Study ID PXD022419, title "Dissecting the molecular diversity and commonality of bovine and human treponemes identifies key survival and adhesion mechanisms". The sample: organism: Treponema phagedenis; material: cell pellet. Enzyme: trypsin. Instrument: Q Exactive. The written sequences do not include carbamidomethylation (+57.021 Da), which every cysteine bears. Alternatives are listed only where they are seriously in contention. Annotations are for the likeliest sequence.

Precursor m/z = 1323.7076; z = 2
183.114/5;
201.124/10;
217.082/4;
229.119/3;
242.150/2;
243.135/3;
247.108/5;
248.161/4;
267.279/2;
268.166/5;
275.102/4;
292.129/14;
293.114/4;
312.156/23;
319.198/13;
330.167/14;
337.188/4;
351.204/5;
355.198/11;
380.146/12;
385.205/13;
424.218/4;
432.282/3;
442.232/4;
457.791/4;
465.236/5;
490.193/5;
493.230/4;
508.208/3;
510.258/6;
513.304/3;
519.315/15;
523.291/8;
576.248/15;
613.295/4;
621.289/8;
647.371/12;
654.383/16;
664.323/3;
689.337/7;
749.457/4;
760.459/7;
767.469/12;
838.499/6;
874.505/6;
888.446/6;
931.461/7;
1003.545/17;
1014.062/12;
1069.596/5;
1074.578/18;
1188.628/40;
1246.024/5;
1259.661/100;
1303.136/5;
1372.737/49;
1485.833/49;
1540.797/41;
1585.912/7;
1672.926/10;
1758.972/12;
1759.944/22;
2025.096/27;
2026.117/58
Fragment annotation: 248.161 (y2), 319.198 (y3), 432.282 (y4), 519.315 (y5), 647.371 (y6), 760.459 (y7), 874.505 (y8), 1003.545 (y9), 1074.578 (y10), 1188.628 (y11), 1259.661 (y12), 1372.737 (y13), 1485.833 (y14), 1758.972 (y17), 2026.117 (y20), 201.124 (b2), 330.167 (b3), 493.230 (b4), 621.289 (b5), 888.446 (b8), 183.114 (b2-H2O), 312.156 (b3-H2O), 465.236 (a4), 217.082 (int SE), 242.150 (int LQ), 268.166 (int PGL), 275.102 (int EY-H2O), 292.129 (int YQ), 293.114 (int EY), 355.198 (int PGLS), 380.146 (int SEY), 442.232 (int PGLSS), 508.208 (int SEYQ)
Candidate: LSEYQPGLSSVLIANAENLQSLATK
How sure: 0.99
Mods: none | Elemental formula: C116H192N30O40 | Monoisotopic mass: 2645.3912 Da | Bond coverage: 18 of 24 | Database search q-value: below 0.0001 | Neutral mass: 2645.401 Da | Order not shown by the fragments: L1-S2, P6-L8, S9-V11, T24-K25